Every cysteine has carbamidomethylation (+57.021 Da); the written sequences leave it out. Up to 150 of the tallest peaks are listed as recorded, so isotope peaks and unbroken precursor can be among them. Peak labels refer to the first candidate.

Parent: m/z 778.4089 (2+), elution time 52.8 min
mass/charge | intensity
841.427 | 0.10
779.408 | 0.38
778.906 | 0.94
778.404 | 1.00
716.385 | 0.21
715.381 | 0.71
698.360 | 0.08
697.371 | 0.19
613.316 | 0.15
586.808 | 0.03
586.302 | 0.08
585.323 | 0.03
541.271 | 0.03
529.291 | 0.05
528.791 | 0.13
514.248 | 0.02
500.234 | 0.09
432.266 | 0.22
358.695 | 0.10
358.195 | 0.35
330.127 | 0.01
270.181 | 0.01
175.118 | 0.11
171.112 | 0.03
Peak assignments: y1 (175.12) | y3 (432.27) | y6 (715.38) | y9++ (528.79) | y10++ (586.30) | b2 (171.11) | b3 (270.18) | b5 (500.23) | b6 (613.32) | b8 (841.43) | y6-H2O (697.37) | y6-NH3 (698.36) | a6 (585.32) | precursor++ (778.40) | internal-VDD (330.13) | internal-PADTR (541.27) | y9++ iso1 (529.29) | y10++ iso1 (586.81) | y6 iso1 (716.39) | precursor++ iso1 (778.91) | precursor++ iso2 (779.41)
Assignment: GLVDDIIDPADTRR
Match probability: 99%
Lower-ranked matches: nothing close
Modifications: none
Formula: C65H110N20O24
Precursor error: +2.0 ppm
Matched intensity: 91%
Bonds covered: 8 of 13
Neutral mass: 1554.803 Da
Stretches of unproven order: G1-L2, I7-D8, P9-D11, T12-R13

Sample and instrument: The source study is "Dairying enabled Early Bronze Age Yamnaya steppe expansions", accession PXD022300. Conditions of this sample: organism: Homo sapiens; material: dental calculus (ancient). Digestion enzyme: trypsin. The peptides were measured on Q Exactive HF.